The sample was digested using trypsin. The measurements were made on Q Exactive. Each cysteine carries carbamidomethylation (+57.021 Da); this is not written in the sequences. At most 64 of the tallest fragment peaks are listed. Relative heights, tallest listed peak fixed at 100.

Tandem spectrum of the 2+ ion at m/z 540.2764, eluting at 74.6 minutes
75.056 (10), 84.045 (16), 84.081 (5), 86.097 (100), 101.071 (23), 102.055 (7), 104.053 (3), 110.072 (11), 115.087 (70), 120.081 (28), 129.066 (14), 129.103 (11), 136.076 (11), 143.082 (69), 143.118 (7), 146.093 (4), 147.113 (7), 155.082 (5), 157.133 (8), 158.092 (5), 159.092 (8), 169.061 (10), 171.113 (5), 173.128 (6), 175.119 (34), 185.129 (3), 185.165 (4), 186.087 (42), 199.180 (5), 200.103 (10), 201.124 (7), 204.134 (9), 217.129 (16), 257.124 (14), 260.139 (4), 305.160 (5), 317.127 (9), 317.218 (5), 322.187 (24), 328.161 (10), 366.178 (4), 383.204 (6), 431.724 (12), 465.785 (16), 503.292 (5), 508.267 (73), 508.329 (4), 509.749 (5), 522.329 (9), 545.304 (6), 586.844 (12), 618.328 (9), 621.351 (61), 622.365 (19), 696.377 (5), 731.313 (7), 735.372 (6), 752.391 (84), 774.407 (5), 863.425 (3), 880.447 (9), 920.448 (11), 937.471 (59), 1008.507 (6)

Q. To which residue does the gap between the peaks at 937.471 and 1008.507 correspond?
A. Observed difference: 71.036. Matching residue: alanine (A). Residue mass: 71.037.

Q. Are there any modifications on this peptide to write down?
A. No, nothing to report.

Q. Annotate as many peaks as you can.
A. y1 +R at 175.12, y2 +F at 322.19, y3 +W at 508.27, y4 +I at 621.35, y5 +M at 752.39, y6 +Q at 880.45, y7 +G at 937.47, y8 +A at 1008.51, b2 +AA at 143.08, b3 +G at 200.10, b4 +Q at 328.16, y1-NH3 at 158.09, y2-NH3 at 305.16, y6-NH3 at 863.43, y7-NH3 at 920.45, a2 at 115.09, internal AG at 129.07, internal GQ at 186.09, internal AGQ at 257.12, internal GQM at 317.13, imm(Q-NH3) at 84.05, imm(L/I) at 86.10, imm(Q) at 101.07, imm(M) at 104.05, imm(F) at 120.08, imm(W) at 159.09

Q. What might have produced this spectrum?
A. AAGQMIWFR, 99%

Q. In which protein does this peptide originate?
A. Acyl-CoA thioesterase 2 (EHO51_04635, A0A3G8M444, Methylocystis rosea), residues 176 to 184 (not unique: other genes encoding it, 1).